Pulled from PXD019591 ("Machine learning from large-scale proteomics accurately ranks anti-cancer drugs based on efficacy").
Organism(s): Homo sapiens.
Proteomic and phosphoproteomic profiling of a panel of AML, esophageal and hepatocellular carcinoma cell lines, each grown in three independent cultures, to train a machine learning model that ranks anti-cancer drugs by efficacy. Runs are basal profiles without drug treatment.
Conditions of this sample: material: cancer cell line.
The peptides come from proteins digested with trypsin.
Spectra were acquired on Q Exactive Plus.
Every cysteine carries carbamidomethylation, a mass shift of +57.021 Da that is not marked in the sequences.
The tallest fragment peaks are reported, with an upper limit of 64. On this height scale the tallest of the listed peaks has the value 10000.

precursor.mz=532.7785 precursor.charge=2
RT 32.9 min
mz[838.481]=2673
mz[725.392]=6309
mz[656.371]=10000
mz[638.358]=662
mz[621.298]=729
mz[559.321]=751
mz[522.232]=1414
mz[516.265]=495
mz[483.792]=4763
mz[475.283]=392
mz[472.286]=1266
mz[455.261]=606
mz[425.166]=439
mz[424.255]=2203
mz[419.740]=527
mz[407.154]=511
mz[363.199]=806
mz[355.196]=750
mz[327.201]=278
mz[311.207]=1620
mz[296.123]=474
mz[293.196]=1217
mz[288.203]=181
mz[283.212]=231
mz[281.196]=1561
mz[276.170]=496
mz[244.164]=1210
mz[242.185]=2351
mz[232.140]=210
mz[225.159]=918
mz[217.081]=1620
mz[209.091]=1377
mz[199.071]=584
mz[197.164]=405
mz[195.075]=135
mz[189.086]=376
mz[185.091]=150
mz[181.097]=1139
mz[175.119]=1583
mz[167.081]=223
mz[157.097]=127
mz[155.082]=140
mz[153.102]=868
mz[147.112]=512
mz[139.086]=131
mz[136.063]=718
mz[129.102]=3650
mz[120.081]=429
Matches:
1) KLS[Phospho]PSPSLR: near certain, 99%
PTMs: phosphorylation on S3
Molecular formula: C43H78N13O16P
Theoretical neutral mass: 1063.5427 Da
Precursor error: -0.2 ppm
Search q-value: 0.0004
From protein: Zinc finger CCCH domain-containing protein 13 (ZC3H13, Q5T200)
Residues: 205-213
Measured neutral mass: 1063.542 Da
Cleavage: one end was not made by the enzyme
Assignments: 157.097 is PS-CO internal, 167.081 is PS-H2O internal, 175.119 is y1, 185.091 is PS internal, 225.159 is b2-NH3, 242.185 is b2, 288.203 is y2, 311.207 is b3-H3PO4, 363.199 is y7-H3PO4^2, 419.740 is y8-H3PO4^2, 455.261 is y4-NH3, 472.286 is y4, 483.792 is precursor-H3PO4^2, 559.321 is y5, 638.358 is y6-H2O, 656.371 is y6, 725.392 is y7-H3PO4, 838.481 is y8-H3PO4